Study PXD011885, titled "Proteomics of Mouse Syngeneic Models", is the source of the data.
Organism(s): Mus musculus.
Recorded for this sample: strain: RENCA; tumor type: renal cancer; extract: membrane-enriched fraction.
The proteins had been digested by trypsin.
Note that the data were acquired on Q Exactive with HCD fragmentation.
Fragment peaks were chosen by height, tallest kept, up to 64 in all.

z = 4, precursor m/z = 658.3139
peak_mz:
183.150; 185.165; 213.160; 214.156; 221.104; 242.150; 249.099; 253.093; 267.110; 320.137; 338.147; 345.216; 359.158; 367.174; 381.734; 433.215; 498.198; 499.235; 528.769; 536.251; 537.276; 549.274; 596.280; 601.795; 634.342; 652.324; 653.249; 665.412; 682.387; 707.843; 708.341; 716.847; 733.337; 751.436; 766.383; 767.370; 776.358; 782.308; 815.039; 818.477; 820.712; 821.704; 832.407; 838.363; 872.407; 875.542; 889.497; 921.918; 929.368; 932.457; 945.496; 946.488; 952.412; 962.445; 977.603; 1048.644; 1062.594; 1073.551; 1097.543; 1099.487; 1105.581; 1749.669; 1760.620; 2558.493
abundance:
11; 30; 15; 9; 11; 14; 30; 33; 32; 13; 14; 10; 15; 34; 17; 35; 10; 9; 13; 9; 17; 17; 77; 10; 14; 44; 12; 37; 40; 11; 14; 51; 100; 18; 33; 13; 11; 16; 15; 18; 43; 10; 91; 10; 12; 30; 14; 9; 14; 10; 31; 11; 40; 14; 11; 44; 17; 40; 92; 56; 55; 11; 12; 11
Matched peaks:
ion	m/z
int. IV-CO	185.17
int. IV	213.16
int. QI-CO	214.16
int. QI	242.15
int. TEQ	359.16
y6²⁺	367.17
y4	433.22
y9-NH3²⁺	528.77
y9²⁺	537.28
y5	596.28
y10²⁺	601.80
y11²⁺	652.32
y12-H2O²⁺	707.84
y12-NH3²⁺	708.34
y12²⁺	716.85
y6	733.34
y13²⁺	766.38
y22³⁺	820.71
y7	832.41
b9	838.36
y16²⁺	932.46
y8	945.50
b10	952.41
y9	1073.55
b11	1099.49
Best match: GIDSEGHAANFVETEQIVHYSGNR (confident, 99%)
PTMs: none | Calculated mass: 2629.2157 Da | Bonds covered: 14 of 23 | Species: Mus musculus | Order taken from the database: G1-I2, D3-A8, S21-R24
Likely co-fragmented peptide: EHALLAYTLGVK/2 at m/z 657.88, with b2 267.11, b3 338.15, y7 751.44, y9 977.60, y10 1048.64